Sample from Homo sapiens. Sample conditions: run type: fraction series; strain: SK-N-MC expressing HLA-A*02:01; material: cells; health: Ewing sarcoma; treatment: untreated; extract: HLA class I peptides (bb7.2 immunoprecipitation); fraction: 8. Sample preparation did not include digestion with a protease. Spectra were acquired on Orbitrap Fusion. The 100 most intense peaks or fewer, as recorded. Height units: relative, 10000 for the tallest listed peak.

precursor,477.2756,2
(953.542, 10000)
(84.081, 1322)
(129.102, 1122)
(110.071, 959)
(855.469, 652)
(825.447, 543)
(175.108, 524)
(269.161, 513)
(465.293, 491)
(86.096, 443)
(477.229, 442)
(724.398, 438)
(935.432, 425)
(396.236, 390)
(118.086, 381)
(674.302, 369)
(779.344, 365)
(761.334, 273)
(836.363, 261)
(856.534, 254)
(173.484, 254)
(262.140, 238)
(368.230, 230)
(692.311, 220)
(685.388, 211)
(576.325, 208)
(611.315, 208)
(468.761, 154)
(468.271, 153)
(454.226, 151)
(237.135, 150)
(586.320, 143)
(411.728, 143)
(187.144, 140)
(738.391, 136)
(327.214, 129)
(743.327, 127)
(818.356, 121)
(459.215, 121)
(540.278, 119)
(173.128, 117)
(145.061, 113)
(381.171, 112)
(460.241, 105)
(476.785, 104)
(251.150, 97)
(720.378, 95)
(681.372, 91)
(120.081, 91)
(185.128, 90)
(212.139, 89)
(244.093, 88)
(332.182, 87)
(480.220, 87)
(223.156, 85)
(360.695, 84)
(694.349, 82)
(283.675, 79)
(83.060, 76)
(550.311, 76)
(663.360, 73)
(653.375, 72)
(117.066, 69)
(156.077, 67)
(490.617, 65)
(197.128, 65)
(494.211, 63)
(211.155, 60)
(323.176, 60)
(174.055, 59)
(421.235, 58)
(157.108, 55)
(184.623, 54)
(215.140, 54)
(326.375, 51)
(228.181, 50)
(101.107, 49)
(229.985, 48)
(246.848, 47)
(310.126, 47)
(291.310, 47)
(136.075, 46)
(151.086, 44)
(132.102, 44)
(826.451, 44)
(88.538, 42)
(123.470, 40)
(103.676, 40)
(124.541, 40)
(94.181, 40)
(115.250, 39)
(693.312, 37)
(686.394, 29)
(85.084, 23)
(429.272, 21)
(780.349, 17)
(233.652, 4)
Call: KTLAGDVHI
Conf.: 99%
Molecular formula: C42H72N12O13 | Calculated mass: 952.5342 Da | Error: +2.6 ppm | Explained intensity: 59% | Bond coverage: 7 of 8 | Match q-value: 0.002 | Protein: Vacuolar protein sorting-associated protein 29 (VPS29, Q9UBQ0)
Annotated peaks:
84.081,K-NH3 immonium
85.084,K-NH3 immonium isotope
86.096,L/I immonium
101.107,a1
110.071,H immonium
132.102,y1
212.139,b2-H2O
251.150,y2-H2O
269.161,y2
368.230,y3
411.728,b8(2+)
468.271,prec-H2O(2+)
468.761,prec-NH3(2+)
540.278,y5
586.320,b6
611.315,y6
685.388,b7
686.394,b7 isotope
724.398,y7
825.447,y8
826.451,y8 isotope
953.542,prec